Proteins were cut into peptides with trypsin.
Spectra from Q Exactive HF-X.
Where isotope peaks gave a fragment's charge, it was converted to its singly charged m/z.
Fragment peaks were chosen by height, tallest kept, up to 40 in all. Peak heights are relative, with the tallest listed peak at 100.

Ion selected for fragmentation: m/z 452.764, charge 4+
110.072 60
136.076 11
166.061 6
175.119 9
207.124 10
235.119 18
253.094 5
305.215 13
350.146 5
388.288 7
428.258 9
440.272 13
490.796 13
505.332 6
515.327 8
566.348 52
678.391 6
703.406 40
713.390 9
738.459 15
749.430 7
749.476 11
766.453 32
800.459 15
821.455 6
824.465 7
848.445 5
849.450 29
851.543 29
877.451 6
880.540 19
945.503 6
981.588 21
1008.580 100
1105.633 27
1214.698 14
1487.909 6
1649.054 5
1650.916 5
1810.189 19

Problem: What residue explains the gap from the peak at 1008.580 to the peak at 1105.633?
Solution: Peak-to-peak difference 97.053; matches proline (P), residue mass 97.053.

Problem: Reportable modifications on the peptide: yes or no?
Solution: Reportable modification: yes; a TMTpro tag on the N-terminus and a TMTpro tag on K10.

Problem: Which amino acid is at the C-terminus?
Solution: Lysine (K)

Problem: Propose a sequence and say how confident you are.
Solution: (+304.21)-RAYAIEPHDK(+304.21) (secure, 99%)

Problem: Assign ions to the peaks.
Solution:
566.35  y2
703.41  y3
800.46  y4
766.45  b4
440.27  b5(2+)
1008.58  b6
1105.63  b7
515.33  b2-NH3
678.39  b3-NH3
749.43  b4-NH3
738.46  a4
207.12  internal PH-CO
235.12  internal PH
253.09  internal HD
350.15  internal PHD
110.07  immonium H
136.08  immonium Y
305.22  cleaved tag